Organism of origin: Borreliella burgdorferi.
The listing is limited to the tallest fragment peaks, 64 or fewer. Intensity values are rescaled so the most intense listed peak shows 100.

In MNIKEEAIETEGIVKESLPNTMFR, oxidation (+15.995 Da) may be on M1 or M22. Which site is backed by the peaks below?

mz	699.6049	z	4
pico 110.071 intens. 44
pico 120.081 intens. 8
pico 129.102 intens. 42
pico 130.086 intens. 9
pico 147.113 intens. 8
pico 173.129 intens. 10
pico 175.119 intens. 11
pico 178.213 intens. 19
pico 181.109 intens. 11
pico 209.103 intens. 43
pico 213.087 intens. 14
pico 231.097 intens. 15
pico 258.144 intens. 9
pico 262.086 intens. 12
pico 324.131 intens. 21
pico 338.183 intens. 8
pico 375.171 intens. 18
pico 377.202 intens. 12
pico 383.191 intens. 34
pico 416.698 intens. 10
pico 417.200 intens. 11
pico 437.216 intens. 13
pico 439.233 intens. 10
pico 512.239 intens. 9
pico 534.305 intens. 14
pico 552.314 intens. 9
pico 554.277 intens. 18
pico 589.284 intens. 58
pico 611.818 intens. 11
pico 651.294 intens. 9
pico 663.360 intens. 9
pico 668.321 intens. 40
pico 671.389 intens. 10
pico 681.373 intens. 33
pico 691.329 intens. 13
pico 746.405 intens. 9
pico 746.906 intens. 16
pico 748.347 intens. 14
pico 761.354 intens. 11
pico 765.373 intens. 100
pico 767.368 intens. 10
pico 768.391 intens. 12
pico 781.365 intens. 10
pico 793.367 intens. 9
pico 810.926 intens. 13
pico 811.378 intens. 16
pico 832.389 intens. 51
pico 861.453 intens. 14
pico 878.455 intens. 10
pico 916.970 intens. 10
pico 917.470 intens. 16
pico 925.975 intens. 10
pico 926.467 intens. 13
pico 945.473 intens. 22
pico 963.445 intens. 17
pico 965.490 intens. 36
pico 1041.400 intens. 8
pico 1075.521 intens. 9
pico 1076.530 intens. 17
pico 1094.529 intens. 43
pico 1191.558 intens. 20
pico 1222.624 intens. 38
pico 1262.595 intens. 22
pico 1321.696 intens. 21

Localization to M1 is in line with y6 at 765.373, b7 at 832.389 and y9 at 1094.529; localization to M22 is not. The location is M1: M[+15.9949]NIKEEAIETEGIVKESLPNTMFR.

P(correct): 99%
Annotation: 175.12 is y1, 554.28 is y4, 668.32 is y5, 765.37 is y6, 383.19 is y6++, 878.46 is y7, 965.49 is y8, 1094.53 is y9, 1222.62 is y10, 611.82 is y10++, 1321.70 is y11, 746.41 is y13++, 810.93 is y14++, 861.45 is y15++, 925.98 is y16++, 262.09 is b2, 375.17 is b3, 761.35 is b6, 832.39 is b7, 416.70 is b7++, 945.47 is b8, 651.29 is y5-NH3, 748.35 is y6-NH3, 1076.53 is y9-H2O, 916.97 is y16-H2O++, 768.39 is b7-CH4SO, 917.47 is a8, 213.09 is internal-ET-H2O, 231.10 is internal-ET, 258.14 is internal-KE, 120.08 is Imm-F, 746.91 is y13++ 13C, 926.47 is y16++ 13C